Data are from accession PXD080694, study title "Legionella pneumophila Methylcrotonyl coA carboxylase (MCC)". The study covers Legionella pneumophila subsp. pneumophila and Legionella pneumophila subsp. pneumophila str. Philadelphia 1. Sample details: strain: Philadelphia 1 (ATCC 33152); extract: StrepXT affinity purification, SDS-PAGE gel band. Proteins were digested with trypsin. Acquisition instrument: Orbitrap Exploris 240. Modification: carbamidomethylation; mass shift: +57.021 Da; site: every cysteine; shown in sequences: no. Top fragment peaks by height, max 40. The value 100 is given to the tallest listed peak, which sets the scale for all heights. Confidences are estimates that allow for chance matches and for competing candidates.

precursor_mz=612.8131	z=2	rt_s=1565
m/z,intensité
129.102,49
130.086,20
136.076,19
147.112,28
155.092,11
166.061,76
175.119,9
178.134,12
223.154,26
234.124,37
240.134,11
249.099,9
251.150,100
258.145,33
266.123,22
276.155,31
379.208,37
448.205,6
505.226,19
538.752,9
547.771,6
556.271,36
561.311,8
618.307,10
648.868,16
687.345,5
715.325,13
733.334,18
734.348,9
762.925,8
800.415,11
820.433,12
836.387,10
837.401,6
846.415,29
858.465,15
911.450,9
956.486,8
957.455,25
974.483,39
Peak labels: 129.102 y1-18 | 130.086 y1-17 | 147.112 y1 | 223.154 a2 | 251.150 b2 | 258.145 y2-18 | 266.123 int. HQ | 276.155 y2 | 379.208 b3 | 448.205 y4 | 505.226 y5 | 556.271 y10(2+) | 618.307 y6 | 715.325 y7-18 | 733.334 y7 | 846.415 y8 | 957.455 y9-17 | 974.483 y9
Sequence: IHQIS(fo)LGGDEK (prob. 90%)
Modified residues: formylation on S5 | Theoretical neutral mass: 1223.6146 Da | Error: -2.4 ppm | Intensity explained: 63% | Cleavages seen: 9 of 10 | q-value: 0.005 | Protein match: Propionyl CoA carboxylase beta subunit (lpg1827, Q5ZUH1) | Residues: 33-43 | Species: Legionella pneumophila | Residues whose order the peaks leave open: G8-D9